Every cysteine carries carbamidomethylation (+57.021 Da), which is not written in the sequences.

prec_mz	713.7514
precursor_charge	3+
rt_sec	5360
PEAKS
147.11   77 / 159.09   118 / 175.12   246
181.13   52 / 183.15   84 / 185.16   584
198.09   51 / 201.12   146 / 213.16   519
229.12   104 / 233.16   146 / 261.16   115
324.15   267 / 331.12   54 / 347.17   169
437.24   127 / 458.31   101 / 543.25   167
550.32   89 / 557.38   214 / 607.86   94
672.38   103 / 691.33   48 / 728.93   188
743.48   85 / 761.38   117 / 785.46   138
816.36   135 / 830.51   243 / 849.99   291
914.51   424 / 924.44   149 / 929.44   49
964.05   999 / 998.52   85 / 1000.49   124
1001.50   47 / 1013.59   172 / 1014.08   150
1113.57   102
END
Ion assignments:
- y1 +R, 175.12
- y4 +AIV, 458.31
- y5 +V, 557.38
- y7 +SV, 743.48
- y8 +S, 830.51
- y11²⁺ +REV, 607.86
- y12²⁺ +E, 672.38
- y13²⁺ +L, 728.93
- y14²⁺ +L, 785.46
- y15²⁺ +E, 849.99
- y16²⁺ +E, 914.51
- y17²⁺ +V, 964.05
- b2 +LV, 213.16
- a2, 185.16
- VE-CO internal, 201.12
- VE internal, 229.12
Assignment: LVVEELLEREVSSVVAIVR
Certainty: very strong
Mods: none
Molecular formula: C95H167N25O30
Precursor mass error: +0.6 ppm
Backbone bonds with an ion: 12 of 18
Protein: NAD(P)-binding domain-containing protein (PTTT1_LOCUS2834, A0A8J9WZL5)
Protein positions: 65-83
Measured neutral mass: 2138.232 Da
Order taken from the database: L1-V2, R9-V11, S13-V14, A16-V18

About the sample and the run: The biological material was derived from Phaeodactylum tricornutum. Experimental condition: material: cells. Digestion was done with trypsin. The experiment used Q Exactive Plus as its mass spectrometer.